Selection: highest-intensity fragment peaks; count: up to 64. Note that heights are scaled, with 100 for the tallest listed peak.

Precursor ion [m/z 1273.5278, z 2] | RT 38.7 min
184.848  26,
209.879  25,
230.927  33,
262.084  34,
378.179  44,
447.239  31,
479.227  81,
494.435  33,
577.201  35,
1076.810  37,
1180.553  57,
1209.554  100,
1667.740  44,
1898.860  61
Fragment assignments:
y3+ 378.179
y4+ 479.227
y11+ 1180.553
y16+ 1667.740
b6+ 577.201
int(TC[Carbamidomethyl]) 262.084
Best match: GGSC[Carbamidomethyl]SQAAC[Carbamidomethyl]SNSAQGSDESLITC[Carbamidomethyl]KA
ID confidence: 60%

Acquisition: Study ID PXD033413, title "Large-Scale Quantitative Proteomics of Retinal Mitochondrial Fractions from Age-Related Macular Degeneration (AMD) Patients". The biological source of the sample is Homo sapiens. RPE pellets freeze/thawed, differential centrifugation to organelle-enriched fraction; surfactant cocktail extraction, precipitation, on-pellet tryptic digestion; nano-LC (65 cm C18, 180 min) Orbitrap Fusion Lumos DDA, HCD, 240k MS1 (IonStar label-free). Recorded for this sample: material: retinal pigment epithelium, organelle-enriched fraction; clinical group: early AMD (Minnesota Grading System stage 2). The proteins were cleaved with trypsin. The instrument was Orbitrap Fusion Lumos.